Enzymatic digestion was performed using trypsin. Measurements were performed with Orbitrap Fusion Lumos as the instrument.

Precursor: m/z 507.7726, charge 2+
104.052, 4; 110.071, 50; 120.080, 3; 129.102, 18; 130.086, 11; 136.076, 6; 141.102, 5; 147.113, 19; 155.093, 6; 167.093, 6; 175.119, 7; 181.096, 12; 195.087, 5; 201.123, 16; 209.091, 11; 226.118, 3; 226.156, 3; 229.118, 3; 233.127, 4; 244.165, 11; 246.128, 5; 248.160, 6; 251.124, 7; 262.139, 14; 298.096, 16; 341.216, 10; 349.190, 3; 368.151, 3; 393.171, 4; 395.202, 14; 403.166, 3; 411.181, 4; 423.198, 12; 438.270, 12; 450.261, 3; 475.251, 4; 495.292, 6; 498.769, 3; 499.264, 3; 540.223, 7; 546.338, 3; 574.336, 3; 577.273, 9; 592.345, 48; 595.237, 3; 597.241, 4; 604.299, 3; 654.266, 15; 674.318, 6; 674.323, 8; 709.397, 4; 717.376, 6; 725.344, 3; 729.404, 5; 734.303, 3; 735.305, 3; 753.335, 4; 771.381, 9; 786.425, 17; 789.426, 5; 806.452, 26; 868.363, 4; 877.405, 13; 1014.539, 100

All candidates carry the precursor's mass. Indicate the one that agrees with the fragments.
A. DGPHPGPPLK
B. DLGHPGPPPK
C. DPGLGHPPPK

Candidate B.

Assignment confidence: high
Identified fragments:
110.071 H immonium
129.102 y1-H2O
130.086 y1-NH3
147.113 y1
201.123 a2
226.156 y2-H2O
229.118 b2
244.165 y2
341.216 y3
395.202 a4
423.198 b4
438.270 y4
450.261 y9²⁺
495.292 y5
498.769 p-H2O²⁺
577.273 b6
592.345 y6
674.323 b7
729.404 y7
771.381 b8
786.425 y8
1014.539 p